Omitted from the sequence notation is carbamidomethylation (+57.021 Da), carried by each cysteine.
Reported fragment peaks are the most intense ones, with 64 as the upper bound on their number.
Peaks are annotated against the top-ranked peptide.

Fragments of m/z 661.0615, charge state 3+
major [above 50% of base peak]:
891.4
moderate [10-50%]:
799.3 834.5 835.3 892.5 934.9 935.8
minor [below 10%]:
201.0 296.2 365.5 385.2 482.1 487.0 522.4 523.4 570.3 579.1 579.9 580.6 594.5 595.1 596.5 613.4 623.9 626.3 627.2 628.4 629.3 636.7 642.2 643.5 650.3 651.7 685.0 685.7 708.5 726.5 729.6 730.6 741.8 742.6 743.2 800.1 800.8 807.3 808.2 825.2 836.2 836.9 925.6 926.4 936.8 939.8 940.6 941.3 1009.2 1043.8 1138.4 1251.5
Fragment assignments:
487.0	y11^2+
522.4	y12^2+ +A
579.1	y13^2+ +L
628.4	y14^2+ +V
685.0	y15^2+ +I
741.8	y16^2+ +L
799.3	y17^2+ +D
834.5	y18^2+ +A
891.4	y19^2+ +L
594.5	y19^3+
934.9	y20^2+ +S
201.0	b2 +IS
296.2	b3-H2O
Top candidate: ISLADLIVLAGAAGVEAAAKK
Conf.: confident
Close rivals: none
Modifications: none
Share of listed intensity explained: 56%
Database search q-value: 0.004
Protein match: Catalase-peroxidase (katG, A0AA86M8G9)
Order not fixed by the main ion series: G11-K21

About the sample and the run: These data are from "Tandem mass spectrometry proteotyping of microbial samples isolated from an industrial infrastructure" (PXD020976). Proteolysis was carried out with trypsin. Data were collected on LTQ Orbitrap. Fragment m/z values are accurate only to about 0.5.